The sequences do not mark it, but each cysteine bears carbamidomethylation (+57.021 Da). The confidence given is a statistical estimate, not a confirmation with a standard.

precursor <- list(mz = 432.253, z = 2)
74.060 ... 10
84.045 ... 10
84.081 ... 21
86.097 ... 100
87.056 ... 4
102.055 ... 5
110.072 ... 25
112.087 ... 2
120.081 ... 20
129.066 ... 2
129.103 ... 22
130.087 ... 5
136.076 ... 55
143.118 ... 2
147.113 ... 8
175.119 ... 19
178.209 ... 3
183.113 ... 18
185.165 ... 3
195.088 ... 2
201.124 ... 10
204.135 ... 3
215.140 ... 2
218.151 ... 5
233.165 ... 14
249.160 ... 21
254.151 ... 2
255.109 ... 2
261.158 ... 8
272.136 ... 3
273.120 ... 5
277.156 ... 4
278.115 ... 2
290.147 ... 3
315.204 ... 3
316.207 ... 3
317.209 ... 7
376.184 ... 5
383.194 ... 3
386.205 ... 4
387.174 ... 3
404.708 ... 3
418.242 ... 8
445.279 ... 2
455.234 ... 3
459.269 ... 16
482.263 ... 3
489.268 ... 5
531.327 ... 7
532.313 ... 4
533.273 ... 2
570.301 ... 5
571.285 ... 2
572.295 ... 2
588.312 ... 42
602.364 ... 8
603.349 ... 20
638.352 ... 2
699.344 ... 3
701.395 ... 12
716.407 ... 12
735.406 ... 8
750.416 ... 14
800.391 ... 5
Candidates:
1) LFN[Deamidated]ISLR	99%
Modified residues: deamidation on N3; Monoisotopic mass: 862.4913 Da; Matched intensity: 32%
Explained peaks: {"imm(L/I)": 86.097, "imm(F)": 120.081, "y5+": 603.349, "y1+": 175.119, "y6+": 750.416, "a2+": 233.165, "b2+": 261.158, "b3+": 376.184, "b4+": 489.268, "imm(R-NH3)": 112.087}

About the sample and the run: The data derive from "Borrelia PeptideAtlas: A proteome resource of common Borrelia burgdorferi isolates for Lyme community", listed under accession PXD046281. This one is from Borreliella burgdorferi. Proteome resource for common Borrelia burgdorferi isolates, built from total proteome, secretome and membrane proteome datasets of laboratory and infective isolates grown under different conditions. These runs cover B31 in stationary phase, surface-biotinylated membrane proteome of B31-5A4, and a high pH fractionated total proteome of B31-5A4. Sample details: run type: fraction series; strain: B31-5A4; extract: total proteome, high pH reversed-phase fractionation; fraction: fraction 14.